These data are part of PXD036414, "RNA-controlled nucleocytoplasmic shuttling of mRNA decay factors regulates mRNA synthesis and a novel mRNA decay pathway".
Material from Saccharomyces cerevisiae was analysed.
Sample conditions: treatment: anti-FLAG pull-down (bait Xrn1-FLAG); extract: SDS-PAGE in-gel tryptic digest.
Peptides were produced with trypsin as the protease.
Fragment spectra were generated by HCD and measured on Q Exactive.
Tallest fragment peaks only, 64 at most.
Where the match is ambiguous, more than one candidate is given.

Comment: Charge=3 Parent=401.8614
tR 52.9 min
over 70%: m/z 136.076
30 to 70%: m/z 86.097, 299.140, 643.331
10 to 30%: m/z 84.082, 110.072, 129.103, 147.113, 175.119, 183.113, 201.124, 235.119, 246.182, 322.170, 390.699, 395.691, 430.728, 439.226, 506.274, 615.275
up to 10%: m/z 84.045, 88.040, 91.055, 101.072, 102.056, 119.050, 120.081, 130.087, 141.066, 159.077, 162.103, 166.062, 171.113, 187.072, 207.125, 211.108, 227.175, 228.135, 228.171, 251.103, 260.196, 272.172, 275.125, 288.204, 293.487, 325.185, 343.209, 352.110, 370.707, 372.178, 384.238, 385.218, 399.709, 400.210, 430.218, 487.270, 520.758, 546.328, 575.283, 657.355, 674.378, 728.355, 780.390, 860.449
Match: YYPHHYAPR [99%]
Modified residues: none
Elemental formula: C58H74N16O13
Precursor error: +0.2 ppm
Matched intensity: 50%
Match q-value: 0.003
Protein match: 5'-3' exoribonuclease 1 (XRN1, P22147)
Taxon: Saccharomyces cerevisiae
Order not fixed by the main ion series: none
Peak labels:
175.119  y1
272.172  y2
343.209  y3
506.274  y4
643.331  y5
322.170  y5²⁺
780.390  y6
390.699  y6²⁺
439.226  y7²⁺
520.758  y8²⁺
299.140  a2
207.125  int(PH-CO)
235.119  int(PH)
275.125  int(HH)
372.178  int(PHH)
110.072  immonium H
136.076  immonium Y